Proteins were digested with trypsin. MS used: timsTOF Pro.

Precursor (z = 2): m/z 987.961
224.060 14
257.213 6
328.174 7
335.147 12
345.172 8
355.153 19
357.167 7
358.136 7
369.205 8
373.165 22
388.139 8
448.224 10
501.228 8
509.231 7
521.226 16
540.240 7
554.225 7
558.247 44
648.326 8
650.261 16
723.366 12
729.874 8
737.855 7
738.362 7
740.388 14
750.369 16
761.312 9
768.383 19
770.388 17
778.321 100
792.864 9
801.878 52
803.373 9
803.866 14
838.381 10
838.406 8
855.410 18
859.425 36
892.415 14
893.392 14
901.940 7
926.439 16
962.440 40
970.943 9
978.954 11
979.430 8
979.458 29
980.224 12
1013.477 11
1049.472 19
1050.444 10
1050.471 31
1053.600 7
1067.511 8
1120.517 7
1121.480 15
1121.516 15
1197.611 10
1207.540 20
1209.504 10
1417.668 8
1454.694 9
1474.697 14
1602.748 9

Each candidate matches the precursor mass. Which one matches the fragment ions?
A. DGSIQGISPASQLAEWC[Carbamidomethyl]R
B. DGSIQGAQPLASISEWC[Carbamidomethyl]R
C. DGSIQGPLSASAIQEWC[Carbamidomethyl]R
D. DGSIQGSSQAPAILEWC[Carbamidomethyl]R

Choice C (DGSIQGPLSASAIQEWC[Carbamidomethyl]R). Number of matched b and y ions: 18 for A, 13 for B, 22 for C and 13 for D.

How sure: 99%
Annotation:
m/z 335.147: y2
m/z 345.172: a4
m/z 355.153: b4-H2O
m/z 373.165: b4
m/z 501.228: b5
m/z 521.226: y3
m/z 540.240: b6-H2O
m/z 558.247: b6
m/z 650.261: y4
m/z 737.855: y13 2+
m/z 738.362: y13 2+ isotope
m/z 740.388: a8
m/z 750.369: b8-H2O
m/z 768.383: b8
m/z 778.321: y5
m/z 792.864: y14-H2O 2+
m/z 801.878: y14 2+
m/z 838.381: b9-NH3
m/z 855.410: b9
m/z 901.940: y16 2+
m/z 926.439: b10
m/z 962.440: y7
m/z 978.954: p-H2O 2+
m/z 979.458: p-NH3 2+
m/z 1013.477: b11
m/z 1049.472: y8
m/z 1120.517: y9
m/z 1197.611: b13
m/z 1207.540: y10
m/z 1417.668: y12
m/z 1454.694: b15
m/z 1474.697: y13
m/z 1602.748: y14